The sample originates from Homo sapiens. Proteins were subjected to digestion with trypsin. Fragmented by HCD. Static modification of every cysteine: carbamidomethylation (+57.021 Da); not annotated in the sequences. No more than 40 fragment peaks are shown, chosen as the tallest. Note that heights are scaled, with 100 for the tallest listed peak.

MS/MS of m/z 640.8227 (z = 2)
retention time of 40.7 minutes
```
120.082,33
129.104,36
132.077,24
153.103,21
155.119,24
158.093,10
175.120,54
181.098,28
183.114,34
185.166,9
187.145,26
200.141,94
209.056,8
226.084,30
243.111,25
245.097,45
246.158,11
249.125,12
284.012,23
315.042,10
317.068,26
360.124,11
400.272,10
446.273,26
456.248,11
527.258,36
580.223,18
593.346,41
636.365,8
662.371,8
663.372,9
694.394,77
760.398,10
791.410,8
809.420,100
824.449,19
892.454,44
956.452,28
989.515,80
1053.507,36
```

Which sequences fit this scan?
NLPM[+15.9949]DTFTVAR
Est. probability: 99%

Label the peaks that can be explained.
| m/z | ion |
|---|---|
| 120.082 | Imm-F |
| 158.093 | y1-NH3 |
| 175.120 | y1 |
| 200.141 | a2 |
| 245.097 | PM[+15.9949] internal |
| 246.158 | y2 |
| 249.125 | TF internal |
| 360.124 | PM[+15.9949]D internal |
| 446.273 | y4 |
| 527.258 | y9 2+ |
| 593.346 | y5 |
| 694.394 | y6 |
| 791.410 | y7-H2O |
| 809.420 | y7 |
| 892.454 | y8-CH4SO |
| 956.452 | y8 |
| 989.515 | y9-CH4SO |
| 1053.507 | y9 |

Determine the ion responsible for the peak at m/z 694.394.
The identity of the m/z 694.394 peak is y6: the last 6 residues (TFTVAR), charge 1+.

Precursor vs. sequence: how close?
Taking 640.8188 as the calculated m/z, the error equals +6.1 ppm.